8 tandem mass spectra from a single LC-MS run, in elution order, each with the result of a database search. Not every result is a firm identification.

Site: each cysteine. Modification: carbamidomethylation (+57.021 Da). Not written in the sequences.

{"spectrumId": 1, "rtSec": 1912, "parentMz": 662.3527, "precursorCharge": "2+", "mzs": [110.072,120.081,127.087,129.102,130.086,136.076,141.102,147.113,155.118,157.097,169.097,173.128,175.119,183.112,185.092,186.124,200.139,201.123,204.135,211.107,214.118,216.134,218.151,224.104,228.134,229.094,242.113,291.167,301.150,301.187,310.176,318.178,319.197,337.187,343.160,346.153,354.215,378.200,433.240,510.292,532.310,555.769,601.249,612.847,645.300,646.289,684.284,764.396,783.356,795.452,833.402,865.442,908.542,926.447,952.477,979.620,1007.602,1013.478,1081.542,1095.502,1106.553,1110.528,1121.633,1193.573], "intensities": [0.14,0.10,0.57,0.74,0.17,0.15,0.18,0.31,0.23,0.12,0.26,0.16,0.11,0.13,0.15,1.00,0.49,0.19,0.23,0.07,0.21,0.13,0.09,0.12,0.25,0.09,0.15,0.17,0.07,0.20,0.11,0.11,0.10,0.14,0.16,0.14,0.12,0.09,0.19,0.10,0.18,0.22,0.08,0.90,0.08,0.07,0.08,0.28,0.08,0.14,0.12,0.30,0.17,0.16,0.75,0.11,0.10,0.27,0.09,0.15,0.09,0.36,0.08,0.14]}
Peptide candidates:
- ISK[+43.0058]STTMVNTAK (prob. 80%)
- [+43.0058]-ISKSTTMVNTAK (prob. 5%)
Peaks accounted for (top candidate):
* 147.113 = y_1
* 218.151 = y_2
* 319.197 = y_3
* 433.240 = y_4
* 532.310 = y_5
* 764.396 = y_7
* 865.442 = y_8
* 952.477 = y_9
* 201.123 = b_2
* 1106.553 = b_10
* 129.102 = y_1-H2O
* 130.086 = y_1-NH3
* 200.139 = y_2-H2O
* 301.187 = y_3-H2O
* 1193.573 = y_11-NH3
* 183.112 = b_2-H2O
* 354.215 = b_3-H2O
* 173.128 = a_2

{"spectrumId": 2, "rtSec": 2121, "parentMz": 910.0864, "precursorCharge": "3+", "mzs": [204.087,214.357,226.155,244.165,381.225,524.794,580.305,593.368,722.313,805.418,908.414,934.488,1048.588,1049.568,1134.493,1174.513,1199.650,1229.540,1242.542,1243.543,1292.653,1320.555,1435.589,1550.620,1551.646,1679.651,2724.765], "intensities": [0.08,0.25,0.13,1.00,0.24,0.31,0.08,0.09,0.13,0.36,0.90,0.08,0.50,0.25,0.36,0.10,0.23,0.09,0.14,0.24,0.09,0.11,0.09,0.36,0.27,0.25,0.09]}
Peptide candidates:
- SVSAERYDPEADDDEPDDKIVHPK with an M+1 precursor (prob. 90%)
Peaks accounted for:
* 244.165 = y_2
* 381.225 = y_3
* 593.368 = y_5
* 1048.588 = y_9
* 524.794 = y_9 2+
* 1292.653 = y_11
* 908.414 = b_8
* 1134.493 = b_10
* 1320.555 = b_12
* 1435.589 = b_13
* 1550.620 = b_14
* 1679.651 = b_15
* 1242.542 = b_22 2+
* 226.155 = y_2-H2O
* 934.488 = y_8-NH3
* 580.305 = y_10-H2O 2+

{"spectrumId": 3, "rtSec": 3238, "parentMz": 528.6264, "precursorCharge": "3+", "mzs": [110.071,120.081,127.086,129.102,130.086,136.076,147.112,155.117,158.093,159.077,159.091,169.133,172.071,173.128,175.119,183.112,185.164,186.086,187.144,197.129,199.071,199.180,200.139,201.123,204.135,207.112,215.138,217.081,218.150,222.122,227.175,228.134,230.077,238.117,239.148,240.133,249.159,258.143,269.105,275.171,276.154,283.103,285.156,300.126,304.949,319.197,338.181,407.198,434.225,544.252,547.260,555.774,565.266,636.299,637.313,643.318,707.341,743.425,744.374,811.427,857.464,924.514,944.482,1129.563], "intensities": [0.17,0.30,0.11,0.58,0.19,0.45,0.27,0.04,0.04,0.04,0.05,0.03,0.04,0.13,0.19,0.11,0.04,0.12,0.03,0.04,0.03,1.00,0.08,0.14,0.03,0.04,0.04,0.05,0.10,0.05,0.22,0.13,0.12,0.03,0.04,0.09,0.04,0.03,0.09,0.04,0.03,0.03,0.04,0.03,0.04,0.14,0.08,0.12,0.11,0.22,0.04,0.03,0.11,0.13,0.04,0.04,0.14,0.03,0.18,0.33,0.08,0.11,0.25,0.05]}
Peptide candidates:
- LIINGQSITVHMEK with an M+1 precursor (prob. 95%)
Peaks accounted for:
* 147.112 = y_1
* 276.154 = y_2
* 407.198 = y_3
* 544.252 = y_4
* 643.318 = y_5
* 744.374 = y_6
* 857.464 = y_7
* 944.482 = y_8
* 1129.563 = y_10
* 227.175 = b_2
* 129.102 = y_1-H2O
* 130.086 = y_1-NH3
* 258.143 = y_2-H2O
* 199.180 = a_2
* 285.156 = internal-ING
* 338.181 = internal-TVH
* 110.071 = imm H

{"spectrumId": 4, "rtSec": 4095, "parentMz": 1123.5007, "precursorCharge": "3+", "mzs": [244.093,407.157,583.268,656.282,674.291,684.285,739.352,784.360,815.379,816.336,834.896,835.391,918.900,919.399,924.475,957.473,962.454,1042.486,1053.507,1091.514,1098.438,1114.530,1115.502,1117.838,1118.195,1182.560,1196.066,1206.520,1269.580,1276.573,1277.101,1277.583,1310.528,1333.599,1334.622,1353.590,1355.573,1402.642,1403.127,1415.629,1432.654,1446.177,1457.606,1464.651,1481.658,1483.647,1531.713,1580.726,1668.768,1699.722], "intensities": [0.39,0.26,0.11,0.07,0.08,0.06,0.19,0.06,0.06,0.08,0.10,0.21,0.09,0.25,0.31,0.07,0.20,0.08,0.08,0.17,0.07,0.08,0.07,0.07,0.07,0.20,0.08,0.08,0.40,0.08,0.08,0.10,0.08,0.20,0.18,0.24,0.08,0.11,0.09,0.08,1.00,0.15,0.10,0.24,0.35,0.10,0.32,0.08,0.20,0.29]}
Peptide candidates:
- NEYASHNYTTEFIEHVYSEEGKGVFTCR with an M+1 precursor (prob. 85%)
Peaks accounted for:
* 583.268 = y_4
* 739.352 = y_6
* 924.475 = y_8
* 1053.507 = y_9
* 1182.560 = y_10
* 1269.580 = y_11
* 1432.654 = y_12
* 1531.713 = y_13
* 1668.768 = y_14
* 834.896 = y_14 2+
* 1276.573 = y_21 2+
* 1333.599 = y_22 2+
* 244.093 = b_2
* 407.157 = b_3
* 816.336 = b_7
* 1310.528 = b_11
* 1457.606 = b_12
* 1699.722 = b_14
* 918.900 = b_15 2+
* 1415.629 = y_12-NH3
* 684.285 = b_6-H2O
* 835.391 = y_14 2+ iso1
* 919.399 = b_15 2+ iso1

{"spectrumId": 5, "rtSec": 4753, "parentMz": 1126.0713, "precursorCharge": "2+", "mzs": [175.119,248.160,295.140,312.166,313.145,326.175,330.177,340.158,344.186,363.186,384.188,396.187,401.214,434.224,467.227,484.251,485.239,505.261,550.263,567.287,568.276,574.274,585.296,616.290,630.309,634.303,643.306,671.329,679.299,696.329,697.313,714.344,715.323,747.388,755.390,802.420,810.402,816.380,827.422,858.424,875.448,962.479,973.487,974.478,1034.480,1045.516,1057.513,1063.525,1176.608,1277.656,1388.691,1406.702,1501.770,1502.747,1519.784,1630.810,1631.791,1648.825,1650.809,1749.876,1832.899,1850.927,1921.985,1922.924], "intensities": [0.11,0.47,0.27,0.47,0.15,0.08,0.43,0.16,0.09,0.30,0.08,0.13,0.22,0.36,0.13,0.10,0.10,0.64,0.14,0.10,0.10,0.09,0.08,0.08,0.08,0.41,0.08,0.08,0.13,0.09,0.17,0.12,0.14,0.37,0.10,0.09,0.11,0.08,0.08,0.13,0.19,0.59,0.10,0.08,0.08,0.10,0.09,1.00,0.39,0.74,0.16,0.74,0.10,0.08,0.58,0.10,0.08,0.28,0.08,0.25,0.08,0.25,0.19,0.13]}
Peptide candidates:
- ASK[+43.0058]ATTELETLTSQLEAADTK (prob. 90%)
Peaks accounted for:
* 248.160 = y_2
* 363.186 = y_3
* 434.224 = y_4
* 505.261 = y_5
* 634.303 = y_6
* 747.388 = y_7
* 875.448 = y_8
* 962.479 = y_9
* 1063.525 = y_10
* 1176.608 = y_11
* 1277.656 = y_12
* 1406.702 = y_13
* 1519.784 = y_14
* 1648.825 = y_15
* 1749.876 = y_16
* 1850.927 = y_17
* 330.177 = b_3
* 401.214 = b_4
* 974.478 = b_9
* 616.290 = y_6-H2O
* 858.424 = y_8-NH3
* 1045.516 = y_10-H2O
* 1388.691 = y_13-H2O
* 1501.770 = y_14-H2O
* 1502.747 = y_14-NH3
* 1630.810 = y_15-H2O
* 1631.791 = y_15-NH3
* 1832.899 = y_17-H2O
* 312.166 = b_3-H2O
* 384.188 = b_4-NH3
* 484.251 = b_5-H2O
* 485.239 = b_5-NH3
* 585.296 = b_6-H2O
* 714.344 = b_7-H2O
* 715.323 = b_7-NH3
* 827.422 = b_8-H2O
* 1057.513 = b_10-H2O

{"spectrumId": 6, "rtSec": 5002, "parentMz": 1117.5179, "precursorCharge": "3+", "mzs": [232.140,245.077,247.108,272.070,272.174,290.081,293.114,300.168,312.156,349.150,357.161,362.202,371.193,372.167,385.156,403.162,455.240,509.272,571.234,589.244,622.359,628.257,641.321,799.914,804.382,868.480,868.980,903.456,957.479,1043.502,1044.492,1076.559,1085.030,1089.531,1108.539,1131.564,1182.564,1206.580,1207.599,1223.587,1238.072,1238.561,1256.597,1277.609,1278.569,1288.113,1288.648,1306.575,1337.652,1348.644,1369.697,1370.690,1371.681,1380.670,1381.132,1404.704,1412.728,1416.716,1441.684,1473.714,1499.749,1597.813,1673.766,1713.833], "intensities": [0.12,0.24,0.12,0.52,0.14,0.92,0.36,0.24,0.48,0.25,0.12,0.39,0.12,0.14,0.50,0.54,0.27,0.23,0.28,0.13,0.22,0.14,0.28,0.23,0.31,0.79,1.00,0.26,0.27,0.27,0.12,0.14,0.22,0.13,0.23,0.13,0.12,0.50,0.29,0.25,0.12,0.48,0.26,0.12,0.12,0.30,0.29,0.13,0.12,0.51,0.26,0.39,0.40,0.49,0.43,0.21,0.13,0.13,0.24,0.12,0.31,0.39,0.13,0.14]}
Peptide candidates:
- ECLWGQVNEM[+15.9949]GDSIDVEYGRLEELFSQK with an M+3 precursor (prob. 70%)
- ECLWGQVN[+0.9840]EM[+15.9949]GDSIDVEYGRLEELFSQK with an M+2 precursor (prob. 15%)
- ECLWGQVNEM[+15.9949]GDSIDVEYGRLEELFSQ[+0.9840]K with an M+2 precursor (prob. 5%)
Peaks accounted for (top candidate):
* 362.202 = y_3
* 509.272 = y_4
* 622.359 = y_5
* 1369.697 = y_11
* 1597.813 = y_13
* 1238.072 = y_21 2+
* 290.081 = b_2
* 403.162 = b_3
* 589.244 = b_4
* 272.070 = b_2-H2O
* 385.156 = b_3-H2O
* 571.234 = b_4-H2O
* 628.257 = b_5-H2O
* 372.167 = internal-WGQ
* 1370.690 = y_11 iso1

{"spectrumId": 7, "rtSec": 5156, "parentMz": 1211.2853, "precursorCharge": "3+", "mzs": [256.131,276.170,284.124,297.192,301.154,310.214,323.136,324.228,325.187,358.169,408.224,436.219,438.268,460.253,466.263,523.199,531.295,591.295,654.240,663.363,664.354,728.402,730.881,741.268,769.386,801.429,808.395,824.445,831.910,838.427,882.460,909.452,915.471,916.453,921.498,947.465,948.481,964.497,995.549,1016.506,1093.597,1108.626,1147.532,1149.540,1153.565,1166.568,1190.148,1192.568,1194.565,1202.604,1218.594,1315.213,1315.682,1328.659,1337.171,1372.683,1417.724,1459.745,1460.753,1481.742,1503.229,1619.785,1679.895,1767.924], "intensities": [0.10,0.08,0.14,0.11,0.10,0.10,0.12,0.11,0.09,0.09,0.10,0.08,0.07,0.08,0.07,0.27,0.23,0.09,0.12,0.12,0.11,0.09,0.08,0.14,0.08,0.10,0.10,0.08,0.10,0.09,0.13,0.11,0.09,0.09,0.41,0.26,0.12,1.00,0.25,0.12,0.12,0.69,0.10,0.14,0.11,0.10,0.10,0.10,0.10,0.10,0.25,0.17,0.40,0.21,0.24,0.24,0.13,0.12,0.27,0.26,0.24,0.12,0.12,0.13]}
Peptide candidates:
- AWQVFHLLLPGTPIVYYGDEIAMTNGNVAANQK with an M+1 precursor (prob. 90%)
Peaks accounted for:
* 460.253 = y_4
* 531.295 = y_5
* 801.429 = y_8
* 915.471 = y_9
* 1016.506 = y_10
* 1147.532 = y_11
* 1218.594 = y_12
* 769.386 = b_6
* 882.460 = b_7
* 995.549 = b_8
* 1108.626 = b_9
* 256.131 = internal-PGT
* 310.214 = internal-PIV
* 324.228 = internal-LLP

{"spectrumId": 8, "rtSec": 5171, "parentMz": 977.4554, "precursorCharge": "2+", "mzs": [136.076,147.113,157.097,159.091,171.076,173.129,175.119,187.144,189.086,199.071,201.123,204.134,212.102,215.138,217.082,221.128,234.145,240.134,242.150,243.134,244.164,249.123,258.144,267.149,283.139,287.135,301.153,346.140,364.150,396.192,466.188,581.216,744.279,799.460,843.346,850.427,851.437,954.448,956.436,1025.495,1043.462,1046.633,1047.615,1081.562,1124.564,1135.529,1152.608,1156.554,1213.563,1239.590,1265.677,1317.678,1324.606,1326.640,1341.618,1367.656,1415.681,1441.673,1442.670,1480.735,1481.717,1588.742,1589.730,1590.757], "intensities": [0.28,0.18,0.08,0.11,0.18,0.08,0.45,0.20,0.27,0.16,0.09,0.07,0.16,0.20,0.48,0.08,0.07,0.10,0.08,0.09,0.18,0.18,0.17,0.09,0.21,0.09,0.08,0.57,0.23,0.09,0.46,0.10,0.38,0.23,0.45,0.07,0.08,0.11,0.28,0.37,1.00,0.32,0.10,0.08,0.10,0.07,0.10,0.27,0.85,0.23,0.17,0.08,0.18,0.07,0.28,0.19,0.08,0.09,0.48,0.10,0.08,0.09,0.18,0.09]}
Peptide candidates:
- DTFFTQGISIVYDCMR with an M+1 precursor (prob. 99%)
Peaks accounted for:
* 175.119 = y_1
* 466.188 = y_3
* 581.216 = y_4
* 744.279 = y_5
* 843.346 = y_6
* 956.436 = y_7
* 1043.462 = y_8
* 1156.554 = y_9
* 1213.563 = y_10
* 1341.618 = y_11
* 1442.670 = y_12
* 1589.730 = y_13
* 217.082 = b_2
* 364.150 = b_3
* 1324.606 = y_11-NH3
* 199.071 = b_2-H2O
* 346.140 = b_3-H2O
* 189.086 = a_2
* 173.129 = internal-IS-CO
* 201.123 = internal-IS
* 221.128 = internal-TF-CO
* 240.134 = internal-GIS-H2O
* 249.123 = internal-TF
* 258.144 = internal-GIS
* 287.135 = internal-TQG
* 396.192 = internal-TFF
* 136.076 = imm Y

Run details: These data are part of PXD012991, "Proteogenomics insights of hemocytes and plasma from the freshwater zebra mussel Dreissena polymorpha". Sample organism: Dreissena polymorpha. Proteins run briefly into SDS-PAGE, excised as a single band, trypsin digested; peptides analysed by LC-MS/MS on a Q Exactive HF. The enzyme used for digestion was trypsin.